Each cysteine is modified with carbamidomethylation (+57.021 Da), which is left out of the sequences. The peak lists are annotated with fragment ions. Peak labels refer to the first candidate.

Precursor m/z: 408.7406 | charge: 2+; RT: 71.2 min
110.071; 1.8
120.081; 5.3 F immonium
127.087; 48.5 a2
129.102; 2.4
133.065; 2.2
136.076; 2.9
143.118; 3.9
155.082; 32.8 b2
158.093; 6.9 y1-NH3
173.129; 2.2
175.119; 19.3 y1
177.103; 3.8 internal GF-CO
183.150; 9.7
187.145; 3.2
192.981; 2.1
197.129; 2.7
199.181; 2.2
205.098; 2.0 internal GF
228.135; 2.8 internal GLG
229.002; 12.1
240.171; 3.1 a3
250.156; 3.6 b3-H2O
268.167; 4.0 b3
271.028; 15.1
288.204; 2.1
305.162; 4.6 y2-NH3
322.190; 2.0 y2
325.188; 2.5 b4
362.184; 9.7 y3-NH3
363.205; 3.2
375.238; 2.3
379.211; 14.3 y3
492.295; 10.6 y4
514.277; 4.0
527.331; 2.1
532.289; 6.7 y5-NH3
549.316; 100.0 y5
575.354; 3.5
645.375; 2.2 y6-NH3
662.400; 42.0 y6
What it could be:
- GPLGLGFR (50%)
- GPIGLGFR (50%)
Mass alone cannot separate the I and L versions.
Measured neutral mass: 815.467 Da

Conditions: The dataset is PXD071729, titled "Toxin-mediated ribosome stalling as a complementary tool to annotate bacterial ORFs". Material from Mycobacterium tuberculosis H37Rv was analysed. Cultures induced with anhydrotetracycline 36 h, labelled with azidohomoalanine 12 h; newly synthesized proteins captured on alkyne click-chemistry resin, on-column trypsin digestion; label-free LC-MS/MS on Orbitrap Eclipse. The digestion used trypsin. The spectra were recorded on Orbitrap Eclipse.